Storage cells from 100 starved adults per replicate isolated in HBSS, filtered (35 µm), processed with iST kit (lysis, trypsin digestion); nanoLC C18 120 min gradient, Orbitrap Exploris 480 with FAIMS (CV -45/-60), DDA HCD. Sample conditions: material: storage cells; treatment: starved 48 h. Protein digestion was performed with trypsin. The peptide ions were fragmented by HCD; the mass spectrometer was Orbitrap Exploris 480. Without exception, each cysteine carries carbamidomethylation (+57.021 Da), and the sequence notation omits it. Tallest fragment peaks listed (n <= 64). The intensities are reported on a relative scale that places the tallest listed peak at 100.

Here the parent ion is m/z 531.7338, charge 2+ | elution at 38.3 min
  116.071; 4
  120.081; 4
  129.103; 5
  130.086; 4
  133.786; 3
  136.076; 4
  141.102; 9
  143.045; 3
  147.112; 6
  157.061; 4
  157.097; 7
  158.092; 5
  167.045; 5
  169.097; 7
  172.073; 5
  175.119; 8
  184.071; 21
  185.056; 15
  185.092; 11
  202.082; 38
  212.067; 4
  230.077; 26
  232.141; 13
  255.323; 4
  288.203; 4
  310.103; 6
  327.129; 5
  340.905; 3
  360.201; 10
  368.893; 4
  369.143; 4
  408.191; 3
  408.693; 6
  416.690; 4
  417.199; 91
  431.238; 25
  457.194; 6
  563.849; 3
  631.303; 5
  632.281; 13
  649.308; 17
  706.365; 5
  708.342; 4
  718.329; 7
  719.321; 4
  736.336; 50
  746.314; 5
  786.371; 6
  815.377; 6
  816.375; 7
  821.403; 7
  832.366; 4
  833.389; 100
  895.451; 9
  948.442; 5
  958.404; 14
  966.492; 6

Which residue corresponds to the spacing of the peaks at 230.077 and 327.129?
Subtraction gives 97.052, which matches the residue mass of proline (P) (97.053).

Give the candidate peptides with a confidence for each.
NDPSW[Dioxidation]AQGR
Confidence: probable

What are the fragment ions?
y(1)+ 175.12 | y(2)+ 232.14 | y(3)+ 360.20 | y(4)+ 431.24 | y(5)+ 649.31 | y(6)+ 736.34 | y(7)+ 833.39 | y(7)++ 417.20 | b(2)+ 230.08 | b(3)+ 327.13 | y(1)-NH3+ 158.09 | y(5)-NH3+ 632.28 | y(6)-H2O+ 718.33 | y(6)-NH3+ 719.32 | y(7)-H2O+ 815.38 | y(7)-NH3+ 816.38 | y(7)-H2O++ 408.19 | y(7)-NH3++ 408.69 | b(2)-H2O+ 212.07 | b(3)-NH3+ 310.10 | a(2)+ 202.08 | int PS-CO 157.10 | int PS 185.09

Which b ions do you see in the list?
b2 and b3.

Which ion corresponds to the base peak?
m/z 833.389, ion y(7)+, the last 7 residues (PSWAQGR), charge 1+.

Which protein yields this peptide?
Uncharacterized protein (RvY_16217-1, A0A1D1VYM0, Ramazzottius varieornatus), residues 50 to 58 (shared; other genes: 2).